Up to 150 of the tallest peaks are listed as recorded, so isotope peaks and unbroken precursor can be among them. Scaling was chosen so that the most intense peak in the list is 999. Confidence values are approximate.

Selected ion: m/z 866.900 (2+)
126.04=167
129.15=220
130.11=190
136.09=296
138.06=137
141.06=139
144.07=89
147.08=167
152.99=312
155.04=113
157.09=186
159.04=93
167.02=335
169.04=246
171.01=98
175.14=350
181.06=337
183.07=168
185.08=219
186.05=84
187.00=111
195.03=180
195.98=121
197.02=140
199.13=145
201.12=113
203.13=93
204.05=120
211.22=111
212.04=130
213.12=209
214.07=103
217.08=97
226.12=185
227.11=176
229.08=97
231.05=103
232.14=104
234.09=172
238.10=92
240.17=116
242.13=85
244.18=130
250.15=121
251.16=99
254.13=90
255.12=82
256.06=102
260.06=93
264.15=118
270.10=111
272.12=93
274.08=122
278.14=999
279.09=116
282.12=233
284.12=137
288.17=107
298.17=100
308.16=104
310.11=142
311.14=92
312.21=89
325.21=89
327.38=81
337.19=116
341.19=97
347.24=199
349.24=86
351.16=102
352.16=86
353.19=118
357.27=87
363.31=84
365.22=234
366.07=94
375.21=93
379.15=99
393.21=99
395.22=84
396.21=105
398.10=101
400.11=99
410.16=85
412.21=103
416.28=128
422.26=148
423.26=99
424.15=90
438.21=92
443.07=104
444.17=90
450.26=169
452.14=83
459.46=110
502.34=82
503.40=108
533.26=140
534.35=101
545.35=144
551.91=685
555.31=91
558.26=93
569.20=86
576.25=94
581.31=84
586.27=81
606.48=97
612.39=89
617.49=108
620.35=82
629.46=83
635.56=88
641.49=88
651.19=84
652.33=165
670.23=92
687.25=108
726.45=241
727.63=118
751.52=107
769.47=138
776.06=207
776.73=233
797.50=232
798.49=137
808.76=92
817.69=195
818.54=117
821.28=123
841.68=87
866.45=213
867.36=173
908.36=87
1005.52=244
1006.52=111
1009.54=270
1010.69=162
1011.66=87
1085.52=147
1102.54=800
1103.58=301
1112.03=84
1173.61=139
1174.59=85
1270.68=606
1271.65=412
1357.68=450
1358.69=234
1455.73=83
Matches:
1) T[Phospho]PPSPAPPSFEEQLR [60%]
2) TPPS[Phospho]PAPPSFEEQLR [35%]
The site of the modification is ambiguous.
From protein: Ankyrin repeat domain-containing protein 13D (Ankrd13d, Q6PD24)
Residues: 556-570
Peak identities (first sequence): y1+ at 175.14 | y2+ at 288.17 | y3+ at 416.28 | y4+ at 545.35 | y7+ at 908.36 | y8+ at 1005.52 | y9+ at 1102.54 | y9++ at 551.91 | y10+ at 1173.61 | y11+ at 1270.68 | y12+ at 1357.68 | b2+ at 279.09 | y1-H2O+ at 157.09 | y9-NH3+ at 1085.52 | b2-H3PO4+ at 181.06 | b3-H3PO4+ at 278.14 | b4-H3PO4+ at 365.22 | b6-H3PO4+ at 533.26 | y8+ 13C at 1006.52 | y9+ 13C at 1103.58 | y10+ 13C at 1174.59 | y11+ 13C at 1271.65 | y12+ 13C at 1358.69

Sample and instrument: Origin (species): Mus musculus. Spectra from Orbitrap Fusion Lumos. Expect fragment mass errors of up to 0.5 m/z.